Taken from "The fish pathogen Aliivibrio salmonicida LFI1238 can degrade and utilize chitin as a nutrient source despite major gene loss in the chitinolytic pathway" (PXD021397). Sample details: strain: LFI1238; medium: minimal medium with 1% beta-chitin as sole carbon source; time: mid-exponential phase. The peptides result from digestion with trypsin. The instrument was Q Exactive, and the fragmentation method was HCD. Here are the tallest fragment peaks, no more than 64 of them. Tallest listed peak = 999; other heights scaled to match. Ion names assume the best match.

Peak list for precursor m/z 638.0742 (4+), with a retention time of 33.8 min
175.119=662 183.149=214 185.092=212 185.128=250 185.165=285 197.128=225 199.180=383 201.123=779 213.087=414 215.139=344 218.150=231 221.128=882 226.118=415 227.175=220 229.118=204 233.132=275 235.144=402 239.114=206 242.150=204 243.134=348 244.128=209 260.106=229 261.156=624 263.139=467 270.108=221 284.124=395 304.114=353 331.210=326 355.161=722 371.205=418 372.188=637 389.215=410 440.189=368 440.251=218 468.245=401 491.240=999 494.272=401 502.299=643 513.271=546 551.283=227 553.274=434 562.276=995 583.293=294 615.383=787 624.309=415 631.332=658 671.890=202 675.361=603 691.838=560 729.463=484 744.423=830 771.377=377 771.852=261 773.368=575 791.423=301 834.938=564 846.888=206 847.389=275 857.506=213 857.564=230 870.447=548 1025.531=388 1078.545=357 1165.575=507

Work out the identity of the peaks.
{"y(2)-NH3": 244.128, "y(2)": 261.156, "internal PDG": 270.108, "y(3)-H2O": 371.205, "y(3)-NH3": 372.188, "y(3)": 389.215, "b(5)": 440.189, "internal VKDP": 440.251, "y(4)": 502.299, "b(6)": 553.274, "y(5)": 615.383, "b(7)": 624.309, "b(14)^2": 691.838, "y(6)": 744.423, "b(8)": 771.377, "b(15)^2": 773.368, "b(16)^2": 846.888, "b(16)^2 M+1": 847.389, "y(7)": 857.506, "b(9)": 870.447}

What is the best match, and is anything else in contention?
GGSTHIAFVKDPDGYM[Oxidation]IELIQNK
Reliability: very high
Probable co-eluting peptide: SLTADDFSGNYIHYGVR/3 at m/z 638.97, with y(1) 175.119, b(2) 201.123, y(3) 331.210, y(4) 494.272, y(5) 631.332, y(9) 1078.545, y(10) 1165.575